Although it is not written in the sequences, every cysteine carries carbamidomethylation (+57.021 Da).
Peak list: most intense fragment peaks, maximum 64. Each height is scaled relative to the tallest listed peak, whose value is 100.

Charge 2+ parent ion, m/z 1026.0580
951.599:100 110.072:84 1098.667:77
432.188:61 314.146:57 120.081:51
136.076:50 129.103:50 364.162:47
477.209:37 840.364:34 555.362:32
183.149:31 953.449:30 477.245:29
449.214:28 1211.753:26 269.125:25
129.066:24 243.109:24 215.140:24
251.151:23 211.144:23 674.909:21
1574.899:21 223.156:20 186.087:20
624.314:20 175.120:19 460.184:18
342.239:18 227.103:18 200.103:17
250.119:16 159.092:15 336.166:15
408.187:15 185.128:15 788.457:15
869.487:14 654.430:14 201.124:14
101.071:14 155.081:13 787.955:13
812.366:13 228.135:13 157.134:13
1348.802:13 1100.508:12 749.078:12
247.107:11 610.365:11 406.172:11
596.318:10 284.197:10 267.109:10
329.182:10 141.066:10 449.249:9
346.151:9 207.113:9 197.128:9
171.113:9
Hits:
* AGANYPEHIFPSLVGRPIL 0.99
Chemical formula: C96H147N25O25; Precursor error: +0.7 ppm; Measured neutral mass: 2050.101 Da
Matched peaks:
951.599:100 [y9] 110.072:84 [Imm-H] 1098.667:77 [y10]
432.188:61 [?] 314.146:57 [b4] 120.081:51 [Imm-F]
136.076:50 [Imm-Y] 129.103:50 [?] 364.162:47 [internal PEH]
477.209:37 [b5] 840.364:34 [b8] 555.362:32 [y5]
183.149:31 [internal PI-CO] 953.449:30 [b9] 477.245:29 [internal PEHI]
449.214:28 [a5] 1211.753:26 [y11] 269.125:25 [?]
129.066:24 [b2] 243.109:24 [internal GAN] 215.140:24 [?]
251.151:23 [internal HI] 211.144:23 [internal PI] 674.909:21 [y12 2+]
1574.899:21 [y14] 223.156:20 [internal HI-CO] 186.087:20 [internal AN]
624.314:20 [internal PEHIF] 175.120:19 [?] 460.184:18 [b5-NH3]
342.239:18 [y3] 227.103:18 [internal PE] 200.103:17 [b3]
250.119:16 [?] 159.092:15 [?] 336.166:15 [?]
408.187:15 [?] 185.128:15 [?] 788.457:15 [y14 2+ isotope]
869.487:14 [y15 2+] 654.430:14 [y6] 201.124:14 [internal SL]
101.071:14 [a2] 155.081:13 [?] 787.955:13 [y14 2+]
812.366:13 [a8] 228.135:13 [?] 157.134:13 [?]
1348.802:13 [y12] 1100.508:12 [b10] 749.078:12 [?]
247.107:11 [?] 610.365:11 [internal PSLVGR] 406.172:11 [internal GANY]
596.318:10 [?] 284.197:10 [?] 267.109:10 [internal EH]
329.182:10 [?] 141.066:10 [?] 449.249:9 [?]
346.151:9 [internal PEH-H2O] 207.113:9 [?] 197.128:9 [?]
171.113:9 [?]

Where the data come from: Sample origin: Macrostomum lignano. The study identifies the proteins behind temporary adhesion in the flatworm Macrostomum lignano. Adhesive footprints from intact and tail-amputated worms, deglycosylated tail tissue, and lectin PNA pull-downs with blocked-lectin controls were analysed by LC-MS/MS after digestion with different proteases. Experimental condition: strain: DV1. Digestion: trypsin. These are HCD spectra acquired on Q Exactive.